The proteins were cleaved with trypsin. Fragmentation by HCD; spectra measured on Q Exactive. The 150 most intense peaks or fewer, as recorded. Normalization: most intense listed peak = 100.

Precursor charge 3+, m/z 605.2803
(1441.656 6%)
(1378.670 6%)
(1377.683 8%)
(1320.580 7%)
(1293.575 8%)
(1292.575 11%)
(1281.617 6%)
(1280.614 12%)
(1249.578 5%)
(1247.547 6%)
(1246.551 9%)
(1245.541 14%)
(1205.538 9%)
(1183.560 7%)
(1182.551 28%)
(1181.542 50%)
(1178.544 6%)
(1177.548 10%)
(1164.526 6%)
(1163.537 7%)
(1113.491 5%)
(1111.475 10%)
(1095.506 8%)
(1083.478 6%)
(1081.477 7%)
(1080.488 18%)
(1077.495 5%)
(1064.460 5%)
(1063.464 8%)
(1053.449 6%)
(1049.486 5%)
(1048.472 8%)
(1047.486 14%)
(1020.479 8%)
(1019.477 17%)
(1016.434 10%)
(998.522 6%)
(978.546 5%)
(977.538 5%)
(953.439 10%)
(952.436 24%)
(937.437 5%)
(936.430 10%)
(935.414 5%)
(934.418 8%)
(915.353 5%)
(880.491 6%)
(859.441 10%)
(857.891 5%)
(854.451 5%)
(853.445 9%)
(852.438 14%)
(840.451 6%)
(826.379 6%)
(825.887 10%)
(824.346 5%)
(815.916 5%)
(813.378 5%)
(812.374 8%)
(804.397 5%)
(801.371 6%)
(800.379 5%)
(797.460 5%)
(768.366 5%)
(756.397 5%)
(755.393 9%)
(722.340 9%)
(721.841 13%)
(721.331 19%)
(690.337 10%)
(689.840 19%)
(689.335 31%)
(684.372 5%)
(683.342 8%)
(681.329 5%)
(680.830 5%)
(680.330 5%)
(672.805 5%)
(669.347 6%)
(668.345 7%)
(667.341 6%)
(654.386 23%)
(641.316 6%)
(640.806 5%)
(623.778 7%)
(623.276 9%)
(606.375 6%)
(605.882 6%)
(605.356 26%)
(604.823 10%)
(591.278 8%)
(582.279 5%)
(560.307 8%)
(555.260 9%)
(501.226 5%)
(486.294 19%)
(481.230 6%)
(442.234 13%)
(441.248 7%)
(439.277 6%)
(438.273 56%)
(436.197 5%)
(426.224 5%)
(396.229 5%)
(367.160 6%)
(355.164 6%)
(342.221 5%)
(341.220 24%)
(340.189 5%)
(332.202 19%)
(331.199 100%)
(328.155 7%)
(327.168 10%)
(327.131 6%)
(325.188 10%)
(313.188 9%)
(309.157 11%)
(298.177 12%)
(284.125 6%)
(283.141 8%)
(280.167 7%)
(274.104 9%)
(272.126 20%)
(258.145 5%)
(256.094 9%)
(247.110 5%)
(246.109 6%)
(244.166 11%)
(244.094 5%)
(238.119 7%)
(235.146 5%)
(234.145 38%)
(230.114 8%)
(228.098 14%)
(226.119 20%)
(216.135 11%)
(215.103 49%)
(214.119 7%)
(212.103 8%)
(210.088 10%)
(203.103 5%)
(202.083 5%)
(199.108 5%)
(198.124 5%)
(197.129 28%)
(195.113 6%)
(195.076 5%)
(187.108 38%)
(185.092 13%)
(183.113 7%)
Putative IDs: {"VDGTPVTQGM[+15.9949]ETTQPSK and a sodium ion in place of a proton (+21.982 Da), position not fixed by the fragments": "90%"}
Fragment matches: y2 +SK 234.145; y3 +P 331.199; y5 +TQ 560.307; y7 +E[+21.9819]T 812.374; y9 +GM[+15.9949] 1016.434; y11 +TQ 1245.541; y11²⁺ 623.276; y12²⁺ +V 672.805; y13 +P 1441.656; y13²⁺ 721.331; y15²⁺ +GT 800.379; y16²⁺ +D 857.891; b2 +VD 215.103; b3 +G 272.126; y2-H2O 216.135; y3-H2O 313.188; y4-H2O 441.248; y4-NH3 442.234; y9-CH4SO 952.436; y11-CH4SO 1181.542; y11-CH4SO²⁺ 591.278; y12-CH4SO 1280.614; y12-CH4SO²⁺ 640.806; y13-CH4SO²⁺ 689.335; y15-CH4SO²⁺ 768.366; y16-CH4SO²⁺ 825.887; b4-H2O 355.164; a2 187.108; internal DGT-H2O 256.094; internal DGT 274.104; internal TPV-H2O 280.167; internal TPV 298.177; internal TQP-H2O 309.157; internal TQP 327.168; y2 iso1 235.146; y3 iso1 332.202; y11²⁺ iso1 623.778; y13-CH4SO²⁺ iso1 689.840; y13-CH4SO²⁺ iso2 690.337; y7 iso1 813.378; y9-CH4SO iso1 953.439; y11-CH4SO iso1 1182.551; y11-CH4SO iso2 1183.560; y11 iso1 1246.551; y11 iso2 1247.547; y12-CH4SO iso1 1281.617